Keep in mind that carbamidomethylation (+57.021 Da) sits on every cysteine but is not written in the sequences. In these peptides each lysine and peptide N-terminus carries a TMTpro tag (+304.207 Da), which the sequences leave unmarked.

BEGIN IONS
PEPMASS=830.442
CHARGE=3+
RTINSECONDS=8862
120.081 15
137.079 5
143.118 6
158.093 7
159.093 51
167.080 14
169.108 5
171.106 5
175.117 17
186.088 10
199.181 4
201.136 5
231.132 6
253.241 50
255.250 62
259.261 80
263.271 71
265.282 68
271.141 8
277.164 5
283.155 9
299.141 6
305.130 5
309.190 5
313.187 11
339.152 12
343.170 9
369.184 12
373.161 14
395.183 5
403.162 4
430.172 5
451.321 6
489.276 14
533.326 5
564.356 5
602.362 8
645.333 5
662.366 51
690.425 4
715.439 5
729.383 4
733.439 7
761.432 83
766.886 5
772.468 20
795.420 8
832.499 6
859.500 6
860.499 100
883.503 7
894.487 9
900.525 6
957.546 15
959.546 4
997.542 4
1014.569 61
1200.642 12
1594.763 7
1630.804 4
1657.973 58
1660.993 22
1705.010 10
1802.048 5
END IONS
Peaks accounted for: y1-NH3 = 158.093, imm(W) = 159.093, y1 = 175.117, int GQ = 186.088, int PSNM = 430.172, y5 = 489.276, b2 = 533.326, y6 = 602.362, b3 = 662.366, y7 = 715.439, a4 = 733.439, b4 = 761.432, y15++ = 766.886, y8 = 772.468, b5 = 860.499, y9-NH3 = 883.503, y9 = 900.525, b6 = 957.546, y11-NH3 = 997.542, y11 = 1014.569, y12 = 1200.642
Likeliest peptide: EVEVVPSNMWGGQGLLGASVR - 0.99
Mods: only the fixed ones | Molecular formula: C103[13C]7H178N28[15N]2O33S | Share of listed intensity explained: 43% | Backbone bonds with an ion: 13 of 20 | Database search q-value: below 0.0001

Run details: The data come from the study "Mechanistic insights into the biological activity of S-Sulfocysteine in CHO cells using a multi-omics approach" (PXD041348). The sample originates from Cricetulus griseus. Conditions of this sample: run type: fraction series; strain: CHO-K1 GS; material: cells; extract: tryptic peptides, high pH reversed-phase fraction; fraction: fraction 3. Digestion: trypsin. Instrument | timsTOF Pro.